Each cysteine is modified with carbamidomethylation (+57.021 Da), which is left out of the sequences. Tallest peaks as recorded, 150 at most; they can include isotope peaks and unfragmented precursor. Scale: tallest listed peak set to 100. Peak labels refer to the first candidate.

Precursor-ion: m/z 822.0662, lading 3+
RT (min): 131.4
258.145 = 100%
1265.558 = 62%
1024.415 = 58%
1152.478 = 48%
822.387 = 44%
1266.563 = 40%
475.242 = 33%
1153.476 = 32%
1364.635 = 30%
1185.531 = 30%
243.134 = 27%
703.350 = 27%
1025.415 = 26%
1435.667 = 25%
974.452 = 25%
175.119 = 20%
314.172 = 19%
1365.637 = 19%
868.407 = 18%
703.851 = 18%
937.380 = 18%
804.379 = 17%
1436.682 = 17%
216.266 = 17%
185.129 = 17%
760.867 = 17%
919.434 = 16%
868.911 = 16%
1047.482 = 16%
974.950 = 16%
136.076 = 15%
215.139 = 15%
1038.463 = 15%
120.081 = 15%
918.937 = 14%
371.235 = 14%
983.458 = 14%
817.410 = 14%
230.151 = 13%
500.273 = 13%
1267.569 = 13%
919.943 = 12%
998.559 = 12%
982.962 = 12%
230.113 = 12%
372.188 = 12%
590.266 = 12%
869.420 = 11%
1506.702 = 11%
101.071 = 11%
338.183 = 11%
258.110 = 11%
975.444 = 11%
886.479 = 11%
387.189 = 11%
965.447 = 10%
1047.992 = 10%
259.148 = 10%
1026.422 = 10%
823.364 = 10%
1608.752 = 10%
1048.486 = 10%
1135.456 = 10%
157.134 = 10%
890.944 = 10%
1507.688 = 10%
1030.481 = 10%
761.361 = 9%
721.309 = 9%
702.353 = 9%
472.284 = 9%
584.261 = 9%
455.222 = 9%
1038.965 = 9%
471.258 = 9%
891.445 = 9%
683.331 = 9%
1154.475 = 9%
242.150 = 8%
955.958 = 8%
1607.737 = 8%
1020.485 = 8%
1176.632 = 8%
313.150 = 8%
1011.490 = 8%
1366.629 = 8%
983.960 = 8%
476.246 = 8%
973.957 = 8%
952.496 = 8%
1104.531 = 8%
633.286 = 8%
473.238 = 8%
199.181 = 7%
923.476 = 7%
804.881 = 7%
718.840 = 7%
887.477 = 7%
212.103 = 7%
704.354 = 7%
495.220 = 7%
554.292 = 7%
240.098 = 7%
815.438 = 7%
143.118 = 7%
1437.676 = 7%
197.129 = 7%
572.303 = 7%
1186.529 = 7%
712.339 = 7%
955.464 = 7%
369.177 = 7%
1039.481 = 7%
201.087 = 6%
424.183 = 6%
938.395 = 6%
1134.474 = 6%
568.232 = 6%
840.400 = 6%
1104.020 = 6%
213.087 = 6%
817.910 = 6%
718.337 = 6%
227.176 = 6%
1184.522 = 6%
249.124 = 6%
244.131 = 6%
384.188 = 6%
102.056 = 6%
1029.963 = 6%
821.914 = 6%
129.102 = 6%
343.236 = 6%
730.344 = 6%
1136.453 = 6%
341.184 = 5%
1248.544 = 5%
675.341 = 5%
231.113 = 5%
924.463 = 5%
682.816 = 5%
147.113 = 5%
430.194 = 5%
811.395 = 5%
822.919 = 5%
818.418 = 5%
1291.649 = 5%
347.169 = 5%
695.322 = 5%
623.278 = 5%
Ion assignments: {"175.119": "y1 +R", "338.183": "y2 +Y", "475.242": "y3 +H", "590.266": "y4 +D", "721.309": "y5 +M", "937.380": "y7 +DT", "1024.415": "y8 +S", "1152.478": "y9 +Q", "1265.558": "y10 +L", "633.286": "y10^2", "1364.635": "y11 +V", "682.816": "y11^2", "1435.667": "y12 +A", "718.337": "y12^2", "1506.702": "y13 +A", "1607.737": "y14 +T", "804.379": "y14^2", "868.407": "y16^2 +GA", "918.937": "y17^2 +T", "982.962": "y18^2 +Q", "1047.482": "y19^2 +E", "1104.020": "y20^2 +L", "258.145": "b3 +SGI", "500.273": "b5 +LE", "1134.474": "y9-H2O", "1135.456": "y9-NH3", "568.232": "y9-NH3^2", "1248.544": "y10-NH3", "973.957": "y18-H2O^2", "974.452": "y18-NH3^2", "230.151": "a3", "199.181": "IL-CO internal", "212.103": "QT-H2O internal", "215.139": "LE-CO internal", "227.176": "IL internal", "230.113": "QT internal", "240.098": "EQ-H2O internal", "242.150": "LQ internal", "243.134": "LE internal", "244.131": "ATA internal", "258.110": "EQ internal", "101.071": "imm. Q", "102.056": "imm. E", "136.076": "imm. Y", "259.148": "b3 iso1", "476.246": "y3 iso1", "718.840": "y12^2 iso1", "804.881": "y14^2 iso1", "868.911": "y16^2 iso1", "869.420": "y16^2 iso2", "919.434": "y17^2 iso1", "919.943": "y17^2 iso2", "974.950": "y18-NH3^2 iso1", "975.444": "y18-NH3^2 iso2", "983.458": "y18^2 iso1", "983.960": "y18^2 iso2", "1025.415": "y8 iso1", "1026.422": "y8 iso2", "1047.992": "y19^2 iso1", "1048.486": "y19^2 iso2", "1104.531": "y20^2 iso1", "1136.453": "y9-NH3 iso1", "1153.476": "y9 iso1", "1154.475": "y9 iso2", "1266.563": "y10 iso1", "1267.569": "y10 iso2", "1365.637": "y11 iso1", "1366.629": "y11 iso2", "1608.752": "y14 iso1"}
Peptide matches:
#1 SGILEQTGATAAVLQSDTMDHYR (99%)
Chemical formula: C103H166N30O38S | Theoretical neutral mass: 2463.1700 Da | Error: +2.7 ppm | Intensity explained: 59% | Bonds covered: 18 of 22 | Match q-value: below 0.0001 | Source protein: Acidic fibroblast growth factor intracellular-binding protein (FIBP, O43427) | Position in protein: 39-61 | Organism: Homo sapiens | Order taken from the database: S1-I3, G8-A9, D17-T18

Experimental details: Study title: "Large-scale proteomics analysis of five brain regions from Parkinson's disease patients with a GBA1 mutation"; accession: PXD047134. Species sampled: Homo sapiens. Sample conditions: material: brain tissue; clinical group: idiopathic Parkinson's disease. The protein sample was treated with trypsin for digestion. Spectra were recorded on Q Exactive HF using HCD fragmentation.